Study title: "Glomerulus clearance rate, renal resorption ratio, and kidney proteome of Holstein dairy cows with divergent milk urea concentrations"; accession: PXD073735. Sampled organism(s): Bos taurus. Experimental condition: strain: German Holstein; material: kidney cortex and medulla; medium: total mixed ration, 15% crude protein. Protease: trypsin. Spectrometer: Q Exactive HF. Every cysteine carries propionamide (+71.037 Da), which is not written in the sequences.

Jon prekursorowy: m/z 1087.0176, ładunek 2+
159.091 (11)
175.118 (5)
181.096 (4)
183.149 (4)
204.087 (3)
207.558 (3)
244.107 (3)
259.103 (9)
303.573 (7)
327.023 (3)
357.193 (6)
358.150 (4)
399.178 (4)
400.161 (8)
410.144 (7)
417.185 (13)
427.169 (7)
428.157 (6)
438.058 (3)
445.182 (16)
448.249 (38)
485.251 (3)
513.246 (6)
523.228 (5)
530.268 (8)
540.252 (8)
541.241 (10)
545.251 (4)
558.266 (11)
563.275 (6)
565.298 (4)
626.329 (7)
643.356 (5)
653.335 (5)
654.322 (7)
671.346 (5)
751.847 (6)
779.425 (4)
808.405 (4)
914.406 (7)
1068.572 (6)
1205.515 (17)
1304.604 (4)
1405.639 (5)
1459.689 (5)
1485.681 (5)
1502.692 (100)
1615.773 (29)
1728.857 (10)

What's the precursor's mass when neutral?
2172.021 Da, the result of (m/z minus 1.00728) times 2.

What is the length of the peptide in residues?
Length: 19 residues.

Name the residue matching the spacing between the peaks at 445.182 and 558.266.
The gap equals 113.084 and corresponds to leucine or isoleucine (L/I), which has a residue mass of 113.084.

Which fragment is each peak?
y1 +R at 175.118; y4 +ATT at 448.249; y5 +N(+0.98) at 563.275; y8 +GMY at 914.406; y10 +YQ at 1205.515; y12 +TV at 1405.639; y13 +P at 1502.692; y13++ at 751.847; y14 +L at 1615.773; y15 +I at 1728.857; b3 +SNG at 259.103; b4 +W at 445.182; b5 +I at 558.266; b6 +L at 671.346; b4-H2O at 427.169; b4-NH3 at 428.157; b5-H2O at 540.252; b5-NH3 at 541.241; b6-H2O at 653.335; b6-NH3 at 654.322; a4 at 417.185; a5 at 530.268; a6 at 643.356; int(GW) at 244.107; int(GWI) at 357.193; int(NGW) at 358.150; imm(W) at 159.091

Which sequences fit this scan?
* SNGWILPTVYQGMYN(+0.98)ATTR - 98%

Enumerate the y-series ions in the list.
y1, y4, y5, y8, y10, y12, y13, y14 and y15.